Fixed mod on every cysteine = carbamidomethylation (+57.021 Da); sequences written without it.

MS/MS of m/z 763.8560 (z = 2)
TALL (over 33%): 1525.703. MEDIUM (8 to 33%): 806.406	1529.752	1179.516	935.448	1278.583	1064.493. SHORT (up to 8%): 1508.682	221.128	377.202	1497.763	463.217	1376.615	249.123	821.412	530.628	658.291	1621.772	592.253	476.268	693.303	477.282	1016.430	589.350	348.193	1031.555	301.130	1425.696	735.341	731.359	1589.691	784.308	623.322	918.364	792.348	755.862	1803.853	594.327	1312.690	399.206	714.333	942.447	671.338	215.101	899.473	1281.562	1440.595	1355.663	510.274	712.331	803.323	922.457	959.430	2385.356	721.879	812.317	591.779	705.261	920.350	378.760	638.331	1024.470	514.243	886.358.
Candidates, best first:
1) TFVDEEGCIVTEK - 99%
Calculated mass: 1525.6970 Da
Intensity explained: 30%
From protein: DNA polymerase delta subunit 3 (Pold3, Q9EQ28)
Protein positions: 387-399
Species: Mus musculus
What each peak is: a(2) (221.128), b(2) (249.123), b(3) (348.193), y(3) (377.202), b(4) (463.217), y(4) (476.268), y(5) (589.350), b(5) (592.253), y(7) (806.406), b(8)-H2O (920.350), y(8) (935.448), y(9) (1064.493), y(10) (1179.516), y(11) (1278.583)

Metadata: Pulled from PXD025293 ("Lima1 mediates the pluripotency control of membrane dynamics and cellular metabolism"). Sample: Mus musculus. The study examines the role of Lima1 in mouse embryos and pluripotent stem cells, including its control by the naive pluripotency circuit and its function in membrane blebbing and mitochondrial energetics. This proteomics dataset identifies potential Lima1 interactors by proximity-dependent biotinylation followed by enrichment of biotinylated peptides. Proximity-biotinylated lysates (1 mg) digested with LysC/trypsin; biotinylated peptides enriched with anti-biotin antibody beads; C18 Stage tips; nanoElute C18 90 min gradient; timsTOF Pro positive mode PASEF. The sample: treatment: proximity-dependent biotinylation of Lima1 interactors; extract: anti-biotin antibody enrichment of biotinylated peptides. Enzyme used for proteolysis: trypsin. What were the spectra measured on? timsTOF Pro. Fragment m/z values are singly charged equivalents where a charge could be assigned, and as recorded otherwise.